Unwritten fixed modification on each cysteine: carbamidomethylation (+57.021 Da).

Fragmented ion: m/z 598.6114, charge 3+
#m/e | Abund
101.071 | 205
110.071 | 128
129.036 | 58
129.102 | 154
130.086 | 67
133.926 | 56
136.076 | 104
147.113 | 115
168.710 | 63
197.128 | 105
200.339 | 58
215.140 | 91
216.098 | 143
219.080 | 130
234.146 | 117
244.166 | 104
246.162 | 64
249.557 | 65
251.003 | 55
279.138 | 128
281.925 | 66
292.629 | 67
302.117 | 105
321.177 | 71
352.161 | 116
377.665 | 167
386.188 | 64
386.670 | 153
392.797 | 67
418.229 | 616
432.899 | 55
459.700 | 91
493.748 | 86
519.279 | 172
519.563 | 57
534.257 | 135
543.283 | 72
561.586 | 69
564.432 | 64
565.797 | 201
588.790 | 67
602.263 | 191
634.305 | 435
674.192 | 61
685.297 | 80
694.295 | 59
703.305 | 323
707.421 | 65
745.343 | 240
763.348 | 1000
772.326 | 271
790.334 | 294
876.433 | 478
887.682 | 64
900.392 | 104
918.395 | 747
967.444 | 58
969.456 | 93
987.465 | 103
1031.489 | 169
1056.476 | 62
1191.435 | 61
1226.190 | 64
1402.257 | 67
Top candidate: KPCSETSQIEDTPSSK
Confidence: 0.99
Alternative assignments: none in contention
Calculated mass: 1792.8149 Da; Intensity explained: 69%; Source protein: Microtubule-associated protein 4 (MAP4, P27816); Order not shown by the fragments: K1-C3, S4-E5
Fragment matches:
y1 147.113
y2 234.146
y3 321.177
y4 418.229
y5 519.279
y6 634.305
y7 763.348
y8 876.433
b3 386.188
b5 602.263
b6 703.305
b6++ 352.161
b7 790.334
b8 918.395
b8++ 459.700
b9 1031.489
y1-H2O 129.102
y1-NH3 130.086
y7-H2O 745.343
y9-NH3 987.465
y9-H2O++ 493.748
b5-H2O++ 292.629
b6-H2O 685.297
b7-H2O 772.326
b7-H2O++ 386.670
b8-H2O 900.392
internal SQ 216.098
immonium Q 101.071

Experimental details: The biological material was derived from Homo sapiens. Digested with trypsin. Fragmented by HCD.